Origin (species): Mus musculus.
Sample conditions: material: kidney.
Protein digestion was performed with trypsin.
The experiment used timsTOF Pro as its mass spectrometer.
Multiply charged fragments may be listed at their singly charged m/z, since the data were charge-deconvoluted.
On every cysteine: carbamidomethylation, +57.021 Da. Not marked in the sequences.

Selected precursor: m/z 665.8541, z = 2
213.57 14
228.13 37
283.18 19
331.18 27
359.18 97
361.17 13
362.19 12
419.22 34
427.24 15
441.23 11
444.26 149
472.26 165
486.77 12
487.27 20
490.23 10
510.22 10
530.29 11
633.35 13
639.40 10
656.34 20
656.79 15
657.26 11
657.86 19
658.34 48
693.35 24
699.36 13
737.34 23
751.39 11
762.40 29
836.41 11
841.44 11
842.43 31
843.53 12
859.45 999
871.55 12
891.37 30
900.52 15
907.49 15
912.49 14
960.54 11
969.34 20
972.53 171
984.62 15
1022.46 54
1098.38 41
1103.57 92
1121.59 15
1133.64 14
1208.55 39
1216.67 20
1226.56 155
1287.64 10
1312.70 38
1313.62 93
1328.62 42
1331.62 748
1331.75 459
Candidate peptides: {"GGIMLPEK(hib)SQGK": 0.90}
Calculated mass: 1329.6962 Da | Error: -1.9 ppm | Bonds covered: 7 of 11 | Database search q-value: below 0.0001 | Measured neutral mass: 1329.694 Da
Fragment assignments:
419.22 → y4
633.35 → y5 +K(hib)
762.40 → y6 +E
859.45 → y7 +P
972.53 → y8 +L
486.77 → y8(2+)
1103.57 → y9 +M
1216.67 → y10 +I
228.13 → b3 +GGI
359.18 → b4 +M
472.26 → b5 +L
912.49 → b8 +PEK(hib)
841.44 → y7-H2O
842.43 → y7-NH3
331.18 → a4
444.26 → a5